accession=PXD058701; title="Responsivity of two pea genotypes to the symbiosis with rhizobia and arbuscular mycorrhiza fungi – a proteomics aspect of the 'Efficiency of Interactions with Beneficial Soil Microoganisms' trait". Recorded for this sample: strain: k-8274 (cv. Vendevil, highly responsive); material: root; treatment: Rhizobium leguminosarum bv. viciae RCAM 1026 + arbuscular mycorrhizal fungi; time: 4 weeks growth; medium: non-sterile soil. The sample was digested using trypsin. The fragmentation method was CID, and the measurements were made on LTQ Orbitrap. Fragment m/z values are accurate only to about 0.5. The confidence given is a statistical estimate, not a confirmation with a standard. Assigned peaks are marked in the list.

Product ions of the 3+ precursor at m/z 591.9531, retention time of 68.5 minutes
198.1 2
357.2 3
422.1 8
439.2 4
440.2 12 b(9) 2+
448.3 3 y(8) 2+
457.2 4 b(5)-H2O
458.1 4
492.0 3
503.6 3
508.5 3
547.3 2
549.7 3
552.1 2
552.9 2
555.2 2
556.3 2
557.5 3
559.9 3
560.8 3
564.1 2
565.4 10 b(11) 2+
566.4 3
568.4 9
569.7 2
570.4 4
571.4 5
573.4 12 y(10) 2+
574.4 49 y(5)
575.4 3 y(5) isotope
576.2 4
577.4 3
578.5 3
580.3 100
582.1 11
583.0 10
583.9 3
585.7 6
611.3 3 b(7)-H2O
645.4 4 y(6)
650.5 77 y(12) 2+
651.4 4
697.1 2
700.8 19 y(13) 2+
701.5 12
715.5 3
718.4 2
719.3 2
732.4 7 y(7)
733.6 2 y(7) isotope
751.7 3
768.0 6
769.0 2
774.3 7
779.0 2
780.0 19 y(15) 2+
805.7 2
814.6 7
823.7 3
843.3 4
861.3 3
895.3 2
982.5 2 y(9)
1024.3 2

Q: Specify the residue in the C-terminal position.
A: Lysine (K).

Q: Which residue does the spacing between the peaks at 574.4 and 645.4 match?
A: With a residue mass of 71.0, alanine (A) matches the gap of 71.0.

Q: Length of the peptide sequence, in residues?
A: The peptide has 17 residues.

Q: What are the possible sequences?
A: QSGTTPGYSYSAANKNK (99%)